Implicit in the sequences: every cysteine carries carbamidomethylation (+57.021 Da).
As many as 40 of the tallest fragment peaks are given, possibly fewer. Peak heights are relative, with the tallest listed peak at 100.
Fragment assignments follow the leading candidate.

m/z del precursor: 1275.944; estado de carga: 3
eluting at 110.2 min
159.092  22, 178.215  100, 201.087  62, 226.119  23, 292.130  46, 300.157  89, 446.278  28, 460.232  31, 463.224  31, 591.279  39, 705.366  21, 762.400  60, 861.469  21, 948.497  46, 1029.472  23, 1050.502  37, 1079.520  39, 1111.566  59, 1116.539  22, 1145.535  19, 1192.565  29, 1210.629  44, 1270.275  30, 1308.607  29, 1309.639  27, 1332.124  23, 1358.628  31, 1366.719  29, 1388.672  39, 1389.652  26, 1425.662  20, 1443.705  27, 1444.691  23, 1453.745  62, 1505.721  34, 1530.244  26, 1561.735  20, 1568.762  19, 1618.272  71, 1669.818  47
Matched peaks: y3+ = 446.278, y5+ = 705.366, y6+ = 762.400, y7+ = 861.469, y8+ = 948.497, y9+ = 1111.566, y10+ = 1210.629, y12+ = 1366.719, y13+ = 1453.745, y14+ = 1568.762, y15+ = 1669.818, y25++ = 1388.672, y27++ = 1505.721, y29++ = 1618.272, b2+ = 201.087, b3+ = 300.157, b4+ = 463.224, b5+ = 591.279, b9+ = 1050.502, b13+ = 1443.705, b18++ = 1029.472, b24++ = 1308.607, prec-NH3+++ = 1270.275, int(QP) = 226.119, int(YQ) = 292.130, int(PQPH) = 460.232, immonium W = 159.092
Peptide: EAVYQPQPHPQPAPYGHCVTDSGVVYSVGMQWLK, probability 0.98
PTMs: only the fixed ones | Theoretical neutral mass: 3824.8079 Da | Organism: Macaca mulatta | Order taken from the database: E1-A2, P6-Q7, P8-H9, P10-A13, P14-C18, G23-V24, M30-Q31, W32-K34

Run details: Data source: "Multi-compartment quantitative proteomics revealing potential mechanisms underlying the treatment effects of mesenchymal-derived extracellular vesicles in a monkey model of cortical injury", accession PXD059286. Taxonomy: Macaca mulatta. Recorded for this sample: material: depleted plasma; health: cortical injury of primary motor cortex; time: 14 days after injury (before second infusion). Cleavage enzyme: trypsin. Instrument and fragmentation method: Orbitrap Fusion Lumos, HCD.